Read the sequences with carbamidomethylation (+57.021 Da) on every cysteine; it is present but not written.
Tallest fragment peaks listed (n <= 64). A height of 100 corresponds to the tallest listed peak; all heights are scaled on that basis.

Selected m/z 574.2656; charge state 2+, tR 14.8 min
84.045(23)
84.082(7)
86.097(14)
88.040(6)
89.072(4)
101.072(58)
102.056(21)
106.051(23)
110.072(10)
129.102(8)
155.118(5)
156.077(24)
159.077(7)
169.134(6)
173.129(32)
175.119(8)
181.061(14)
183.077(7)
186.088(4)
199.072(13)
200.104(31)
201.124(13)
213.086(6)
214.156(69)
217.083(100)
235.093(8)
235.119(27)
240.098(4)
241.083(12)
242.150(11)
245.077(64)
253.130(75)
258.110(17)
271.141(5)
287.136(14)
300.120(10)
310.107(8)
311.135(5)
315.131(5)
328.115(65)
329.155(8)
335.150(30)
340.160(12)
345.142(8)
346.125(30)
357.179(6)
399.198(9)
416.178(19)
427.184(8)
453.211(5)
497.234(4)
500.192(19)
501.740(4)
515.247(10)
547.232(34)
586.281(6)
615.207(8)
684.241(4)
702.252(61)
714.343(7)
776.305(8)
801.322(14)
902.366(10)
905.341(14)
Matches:
- TGQEVAQAQES, 99%
PTMs: none | Calculated mass: 1146.5153 Da | Explained intensity: 31% | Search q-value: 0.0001 | Protein: Protein FAM107B (FAM107B, Q9H098) | Residues: 121-131 | Protein's organism: Homo sapiens
Peaks accounted for:
84.045(23) <immonium E-H2O>
84.082(7) <none>
86.097(14) <none>
88.040(6) <y1-H2O>
89.072(4) <none>
101.072(58) <immonium Q>
102.056(21) <immonium E>
106.051(23) <y1>
110.072(10) <none>
129.102(8) <none>
155.118(5) <none>
156.077(24) <none>
159.077(7) <b2>
169.134(6) <none>
173.129(32) <none>
175.119(8) <none>
181.061(14) <none>
183.077(7) <none>
186.088(4) <none>
199.072(13) <none>
200.104(31) <none>
201.124(13) <none>
213.086(6) <none>
214.156(69) <none>
217.083(100) <y2-H2O>
235.093(8) <y2>
235.119(27) <none>
240.098(4) <none>
241.083(12) <none>
242.150(11) <none>
245.077(64) <none>
253.130(75) <none>
258.110(17) <none>
271.141(5) <int AQA>
287.136(14) <b3>
300.120(10) <none>
310.107(8) <none>
311.135(5) <none>
315.131(5) <int GQE>
328.115(65) <none>
329.155(8) <none>
335.150(30) <none>
340.160(12) <none>
345.142(8) <y3-H2O>
346.125(30) <y3-NH3>
357.179(6) <int QEV>
399.198(9) <int AQAQ>
416.178(19) <b4>
427.184(8) <none>
453.211(5) <none>
497.234(4) <b5-H2O>
500.192(19) <none>
501.740(4) <none>
515.247(10) <b5>
547.232(34) <none>
586.281(6) <b6>
615.207(8) <none>
684.241(4) <none>
702.252(61) <none>
714.343(7) <b7>
776.305(8) <none>
801.322(14) <none>
902.366(10) <none>
905.341(14) <none>

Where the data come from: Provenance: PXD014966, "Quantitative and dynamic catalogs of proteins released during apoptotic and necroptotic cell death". Source species: Homo sapiens. The sample: time: 1 h; method: label-free. The protease here was trypsin. Precursor fragmentation: HCD.